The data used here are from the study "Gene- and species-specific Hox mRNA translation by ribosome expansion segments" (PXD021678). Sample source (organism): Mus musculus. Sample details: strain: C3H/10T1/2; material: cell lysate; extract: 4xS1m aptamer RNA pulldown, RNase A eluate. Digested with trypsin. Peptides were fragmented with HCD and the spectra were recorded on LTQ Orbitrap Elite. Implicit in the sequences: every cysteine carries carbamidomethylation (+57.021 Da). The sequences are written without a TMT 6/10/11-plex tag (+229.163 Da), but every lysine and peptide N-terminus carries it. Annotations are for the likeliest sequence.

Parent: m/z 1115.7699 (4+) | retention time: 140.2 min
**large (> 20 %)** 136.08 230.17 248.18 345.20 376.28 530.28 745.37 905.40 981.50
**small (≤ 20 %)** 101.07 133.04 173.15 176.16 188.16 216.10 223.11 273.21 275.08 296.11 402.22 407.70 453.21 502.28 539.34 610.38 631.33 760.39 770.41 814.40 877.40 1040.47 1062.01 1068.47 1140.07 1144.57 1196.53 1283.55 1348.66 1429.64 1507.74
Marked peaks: 101.07 imm Q; 133.04 imm C(cam); 136.08 imm Y; 216.10 int(TN); 230.17 intact tag; 275.08 int(NC); 345.20 b1; 376.28 y1; 402.22 b2; 502.28 a3; 530.28 b3; 539.34 y2; 610.38 y3; 631.33 b4; 745.37 b5; 760.39 y15^3+; 770.41 y4; 877.40 a6; 905.40 b6; 981.50 y6; 1040.47 a7; 1068.47 b7; 1140.07 y15^2+; 1144.57 y7; 1196.53 b8; 1283.55 b9; 1507.74 y22^2+
Interpretation: N[+0.9840]GQTNCYQSYSTMSITDCRETGSSKYPNCAYK, 0.99
Modified residues: deamidation on N1 | Monoisotopic mass: 4459.0434 Da | Precursor mass error: +1.6 ppm | Share of listed intensity explained: 84% | Bonds covered: 17 of 31 | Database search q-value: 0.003 | Protein: Ribonuclease pancreatic (RNASE1, P61823) | Position in protein: 93-124 | Neutral mass: 4459.050 Da